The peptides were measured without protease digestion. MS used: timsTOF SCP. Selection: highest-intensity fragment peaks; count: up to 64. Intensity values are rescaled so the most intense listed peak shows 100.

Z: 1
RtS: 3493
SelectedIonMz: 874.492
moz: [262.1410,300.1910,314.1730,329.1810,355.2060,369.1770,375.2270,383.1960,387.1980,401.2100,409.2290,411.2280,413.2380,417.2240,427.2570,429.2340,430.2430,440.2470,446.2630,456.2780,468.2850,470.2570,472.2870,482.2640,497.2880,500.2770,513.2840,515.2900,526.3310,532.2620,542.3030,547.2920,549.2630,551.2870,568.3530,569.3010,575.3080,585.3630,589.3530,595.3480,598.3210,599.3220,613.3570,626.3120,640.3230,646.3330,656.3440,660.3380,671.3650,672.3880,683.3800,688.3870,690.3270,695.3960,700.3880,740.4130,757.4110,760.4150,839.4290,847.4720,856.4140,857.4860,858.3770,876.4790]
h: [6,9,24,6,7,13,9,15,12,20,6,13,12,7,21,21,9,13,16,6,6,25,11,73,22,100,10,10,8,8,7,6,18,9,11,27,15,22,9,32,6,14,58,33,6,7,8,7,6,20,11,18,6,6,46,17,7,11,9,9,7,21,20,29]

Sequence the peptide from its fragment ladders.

The precursor sits at m/z 874.492 with charge 1+, so the neutral mass is 873.485 Da.

y series, read from the C-terminus, beginning at water plus a proton (19.018):
y ion 262.1410: +243.1232 = a gap that could be D + K, or R + S
y ion 375.2270: +113.0860 = L/I
y ion 446.2630: +71.0360 = A
y ion 575.3080: +129.0450 = E
y ion 688.3870: +113.0790 = L/I
End of the y ladder to MH+: 186.11 = a gap that could be S + V

Start at 1.007 (a proton) and follow the b series from the N-terminus:
b ion 300.1910: +299.1837 = a gap that this step does not resolve
b ion 429.2340: +129.0430 = E
b ion 500.2770: +71.0430 = A
b ion 613.3570: +113.0800 = L/I
b ion 700.3880: +87.0310 = S
b ion 757.4110: +57.0230 = G
Going from the last b ion to the whole peptide (MH+ minus water): 99.07 = V

So far the sequence reads (186.11 Da)LEALSGV, with masses in place of the unread parts. I and L are not distinguished.

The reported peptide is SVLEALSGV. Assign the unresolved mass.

186.11 = SV (calculated 186.100)
The whole peptide comes to 873.481 Da, against 873.485 measured.

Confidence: strong, 90%
Competing matches: SVIEALKD (very weak, 10%)
Ion assignments (first sequence): 262.1410 = y3 +SGV, 375.2270 = y4 +L, 446.2630 = y5 +A, 575.3080 = y6 +E, 688.3870 = y7 +L, 300.1910 = b3 +SVL, 429.2340 = b4 +E, 500.2770 = b5 +A, 613.3570 = b6 +L, 700.3880 = b7 +S, 757.4110 = b8 +G, 411.2280 = b4-H2O, 482.2640 = b5-H2O, 595.3480 = b6-H2O, 585.3630 = a6, 672.3880 = a7, 314.1730 = int(LEA), 329.1810 = int(ALSG), 401.2100 = int(EALS), 413.2380 = int(VLEA), 427.2570 = int(LEAL), 430.2430 = b4 13C